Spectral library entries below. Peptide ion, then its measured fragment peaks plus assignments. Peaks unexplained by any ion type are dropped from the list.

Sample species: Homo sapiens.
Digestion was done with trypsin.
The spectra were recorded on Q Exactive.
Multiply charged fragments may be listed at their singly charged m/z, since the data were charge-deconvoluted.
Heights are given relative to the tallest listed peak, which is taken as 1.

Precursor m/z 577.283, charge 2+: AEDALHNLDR
Mz:173.090 | ab:0.098 | annotation:a2
Mz:175.117 | ab:0.130 | annotation:y1
Mz:187.068 | ab:0.015 | annotation:internal DA
Mz:200.136 | ab:0.011 | annotation:internal NL-CO
Mz:201.084 | ab:0.080 | annotation:b2
Mz:228.131 | ab:0.013 | annotation:internal NL
Mz:290.142 | ab:0.011 | annotation:y2
Mz:316.110 | ab:0.161 | annotation:b3
Mz:359.151 | ab:0.022 | annotation:a4
Mz:384.205 | ab:0.028 | annotation:y6++
Mz:387.144 | ab:0.073 | annotation:b4
Mz:403.223 | ab:0.027 | annotation:y3
Mz:500.230 | ab:0.011 | annotation:b5
Mz:517.265 | ab:0.176 | annotation:y4
Mz:532.754 | ab:0.011 | annotation:y9-H2O++
Mz:637.291 | ab:0.016 | annotation:b6
Mz:654.323 | ab:0.487 | annotation:y5
Mz:767.409 | ab:0.152 | annotation:y6
Mz:838.442 | ab:0.100 | annotation:y7
Mz:936.438 | ab:0.014 | annotation:y8-NH3
Mz:953.467 | ab:0.294 | annotation:y8
Mz:979.432 | ab:0.027 | annotation:b9
Mz:1082.507 | ab:0.065 | annotation:y9
Mz:1153.547 | ab:1.000 | annotation:precursor
P(correct): 99%

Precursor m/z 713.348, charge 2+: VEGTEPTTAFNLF
Mz:166.086 | ab:0.736 | annotation:y1
Mz:201.122 | ab:0.418 | annotation:a2
Mz:229.117 | ab:0.547 | annotation:b2
Mz:279.170 | ab:0.566 | annotation:y2
Mz:286.139 | ab:0.097 | annotation:b3
Mz:333.155 | ab:0.117 | annotation:internal AFN
Mz:369.174 | ab:0.150 | annotation:b4-H2O
Mz:371.190 | ab:0.226 | annotation:internal PTTA
Mz:375.201 | ab:0.140 | annotation:y3-H2O
Mz:498.217 | ab:0.182 | annotation:b5-H2O
Mz:516.230 | ab:0.246 | annotation:b5
Mz:518.257 | ab:0.162 | annotation:internal PTTAF
Mz:632.302 | ab:1.000 | annotation:internal PTTAFN
Mz:797.358 | ab:0.212 | annotation:b8-H2O
Mz:868.399 | ab:0.648 | annotation:b9-H2O
Mz:886.410 | ab:0.697 | annotation:b9
Mz:910.467 | ab:0.153 | annotation:y8
Mz:1033.478 | ab:0.210 | annotation:b10
Mz:1147.533 | ab:0.461 | annotation:b11
P(correct): 99%

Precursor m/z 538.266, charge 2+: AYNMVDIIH
Mz:156.076 | ab:0.619 | annotation:y1
Mz:207.112 | ab:1.000 | annotation:a2
Mz:215.102 | ab:0.019 | annotation:internal VD
Mz:218.094 | ab:0.105 | annotation:internal NM-CO
Mz:229.118 | ab:0.021 | annotation:internal DI
Mz:235.107 | ab:0.270 | annotation:b2
Mz:246.090 | ab:0.113 | annotation:internal NM
Mz:251.149 | ab:0.020 | annotation:y2-H2O
Mz:269.159 | ab:0.325 | annotation:y2
Mz:278.112 | ab:0.126 | annotation:internal YN
Mz:321.152 | ab:0.021 | annotation:a3
Mz:328.186 | ab:0.113 | annotation:internal VDI
Mz:345.158 | ab:0.107 | annotation:internal NMV
Mz:346.141 | ab:0.072 | annotation:internal MVD
Mz:349.149 | ab:0.255 | annotation:b3
Mz:382.243 | ab:0.092 | annotation:y3
Mz:459.226 | ab:0.083 | annotation:internal MVDI
Mz:460.184 | ab:0.183 | annotation:internal NMVD
Mz:497.270 | ab:0.407 | annotation:y4
Mz:596.339 | ab:0.403 | annotation:y5
Mz:727.380 | ab:0.198 | annotation:y6
Mz:824.392 | ab:0.105 | annotation:y7-NH3
Mz:841.422 | ab:0.476 | annotation:y7
P(correct): 99%

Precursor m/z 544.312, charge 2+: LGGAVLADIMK
Mz:143.117 | ab:0.061 | annotation:a2
Mz:147.111 | ab:0.121 | annotation:y1
Mz:157.133 | ab:0.618 | annotation:internal LA-CO
Mz:171.112 | ab:0.294 | annotation:b2
Mz:185.127 | ab:0.314 | annotation:internal LA
Mz:186.086 | ab:0.061 | annotation:internal GGA
Mz:228.133 | ab:0.425 | annotation:b3
Mz:271.175 | ab:0.203 | annotation:a4
Mz:278.152 | ab:0.116 | annotation:y2
Mz:285.154 | ab:0.119 | annotation:internal GGAV
Mz:299.169 | ab:0.203 | annotation:b4
Mz:300.154 | ab:0.149 | annotation:internal LAD
Mz:360.157 | ab:0.061 | annotation:internal DIM
Mz:370.243 | ab:0.144 | annotation:a5
Mz:391.235 | ab:0.062 | annotation:y3
Mz:398.233 | ab:0.100 | annotation:b5
Mz:506.262 | ab:0.155 | annotation:y4
Mz:577.299 | ab:0.359 | annotation:y5
Mz:690.382 | ab:0.766 | annotation:y6
Mz:789.447 | ab:0.462 | annotation:y7
Mz:917.507 | ab:0.322 | annotation:y9
Mz:974.528 | ab:1.000 | annotation:y10
P(correct): 99%